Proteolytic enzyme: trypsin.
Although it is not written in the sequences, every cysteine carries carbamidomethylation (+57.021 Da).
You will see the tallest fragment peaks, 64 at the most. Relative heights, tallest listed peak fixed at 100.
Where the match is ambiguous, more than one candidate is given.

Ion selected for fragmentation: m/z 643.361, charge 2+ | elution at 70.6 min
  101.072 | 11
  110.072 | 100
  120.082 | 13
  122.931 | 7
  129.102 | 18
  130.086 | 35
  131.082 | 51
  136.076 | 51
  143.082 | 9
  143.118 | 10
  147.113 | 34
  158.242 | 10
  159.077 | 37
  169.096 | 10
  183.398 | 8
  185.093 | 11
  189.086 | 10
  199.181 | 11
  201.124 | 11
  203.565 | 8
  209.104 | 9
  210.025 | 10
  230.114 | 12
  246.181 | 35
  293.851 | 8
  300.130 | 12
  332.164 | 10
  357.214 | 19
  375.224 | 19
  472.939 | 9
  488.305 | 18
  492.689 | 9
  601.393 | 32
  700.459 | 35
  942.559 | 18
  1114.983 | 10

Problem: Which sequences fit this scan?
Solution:
  SAANNQVLIEVK (99%)

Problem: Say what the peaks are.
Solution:
ion	m/z
y1	147.113
y2	246.181
y3	375.224
y4	488.305
y5	601.393
y6	700.459
y8	942.559
b2	159.077
b3	230.114
y1-H2O	129.102
y1-NH3	130.086
y3-H2O	357.214
a2	131.082
int. AA	143.082
int. ANN	300.130
Imm-Q	101.072